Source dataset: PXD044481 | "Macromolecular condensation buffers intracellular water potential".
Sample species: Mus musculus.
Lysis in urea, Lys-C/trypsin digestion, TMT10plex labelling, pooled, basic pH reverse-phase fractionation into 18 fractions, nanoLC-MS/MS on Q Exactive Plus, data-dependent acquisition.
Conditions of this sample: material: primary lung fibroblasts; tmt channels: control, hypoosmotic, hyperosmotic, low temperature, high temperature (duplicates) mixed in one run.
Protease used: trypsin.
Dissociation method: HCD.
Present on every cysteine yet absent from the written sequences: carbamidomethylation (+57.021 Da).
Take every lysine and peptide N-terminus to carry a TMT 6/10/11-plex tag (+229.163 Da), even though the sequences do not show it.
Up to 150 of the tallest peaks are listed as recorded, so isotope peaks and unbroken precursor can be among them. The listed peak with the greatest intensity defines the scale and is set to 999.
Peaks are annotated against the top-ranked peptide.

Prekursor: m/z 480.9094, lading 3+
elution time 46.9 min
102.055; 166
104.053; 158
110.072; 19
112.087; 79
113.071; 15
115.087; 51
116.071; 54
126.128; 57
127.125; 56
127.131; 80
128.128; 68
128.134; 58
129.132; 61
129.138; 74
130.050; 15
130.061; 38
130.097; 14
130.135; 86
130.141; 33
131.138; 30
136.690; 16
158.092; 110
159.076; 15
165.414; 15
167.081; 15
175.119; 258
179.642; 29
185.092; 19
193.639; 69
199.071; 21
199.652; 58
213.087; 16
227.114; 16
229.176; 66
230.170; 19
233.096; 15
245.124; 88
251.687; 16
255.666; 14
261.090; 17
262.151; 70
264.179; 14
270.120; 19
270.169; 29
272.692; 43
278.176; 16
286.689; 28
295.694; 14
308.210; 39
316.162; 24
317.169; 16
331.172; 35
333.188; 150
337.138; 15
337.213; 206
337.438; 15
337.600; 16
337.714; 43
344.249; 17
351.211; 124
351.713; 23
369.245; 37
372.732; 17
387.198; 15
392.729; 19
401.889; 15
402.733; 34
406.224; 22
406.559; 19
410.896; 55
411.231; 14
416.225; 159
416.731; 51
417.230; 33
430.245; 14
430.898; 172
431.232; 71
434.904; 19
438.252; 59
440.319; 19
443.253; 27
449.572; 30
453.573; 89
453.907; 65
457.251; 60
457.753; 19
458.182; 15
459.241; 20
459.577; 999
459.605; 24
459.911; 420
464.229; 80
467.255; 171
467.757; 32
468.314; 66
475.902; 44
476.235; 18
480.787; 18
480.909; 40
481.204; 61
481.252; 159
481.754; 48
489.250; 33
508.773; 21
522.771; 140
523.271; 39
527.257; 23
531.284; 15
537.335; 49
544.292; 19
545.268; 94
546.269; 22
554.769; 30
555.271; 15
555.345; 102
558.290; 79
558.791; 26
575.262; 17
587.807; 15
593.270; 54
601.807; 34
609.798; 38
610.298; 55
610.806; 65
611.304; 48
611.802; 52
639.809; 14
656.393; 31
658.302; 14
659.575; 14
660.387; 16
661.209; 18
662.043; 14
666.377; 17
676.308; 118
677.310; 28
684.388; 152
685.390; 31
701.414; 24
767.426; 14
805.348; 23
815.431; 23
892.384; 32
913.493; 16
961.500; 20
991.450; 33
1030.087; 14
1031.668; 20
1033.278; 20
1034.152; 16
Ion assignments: 175.119 y1, 262.151 y2, 333.188 y3, 464.229 y4, 593.270 y5, 193.639 b1(2+), 286.689 b3(2+), 701.414 b4, 351.211 b4(2+), 489.250 b6(2+), 554.769 b7(2+), 158.092 y1-17, 245.124 y2-17, 316.162 y3-17, 575.262 y5-18, 676.308 y6-64, 805.348 y7-64, 892.384 y8-64, 991.450 y9-64, 468.314 b2-17, 555.345 b3-17, 278.176 b3-17(2+), 684.388 b4-17, 913.493 b6-64, 459.577 prec-64(3+), 480.909 prec(3+), 102.055 immonium E, 104.053 immonium M, 112.087 immonium R-17, 230.170 whole tag, 126.128 reporter, 127.125 reporter, 127.131 reporter, 128.128 reporter, 128.134 reporter, 129.132 reporter, 129.138 reporter, 130.135 reporter, 130.141 reporter, 131.138 reporter, 351.713 b4(2+) M+1, 459.911 prec-64(3+) M+1, 555.271 b7(2+) M+1, 677.310 y6-64 M+1, 685.390 b4-17 M+1
Candidates, best first:
1. RVSEM(+15.99)EMASR (99%)
Molecular formula: C54[13C]4H102N17[15N]O20S2
Error: -0.0 ppm
Explained intensity: 52%
Bond coverage: 8 of 9
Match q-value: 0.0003
Protein match: Fibulin-2 (Fbln2, P37889)
Location: 566-575
Order taken from the database: V2-S3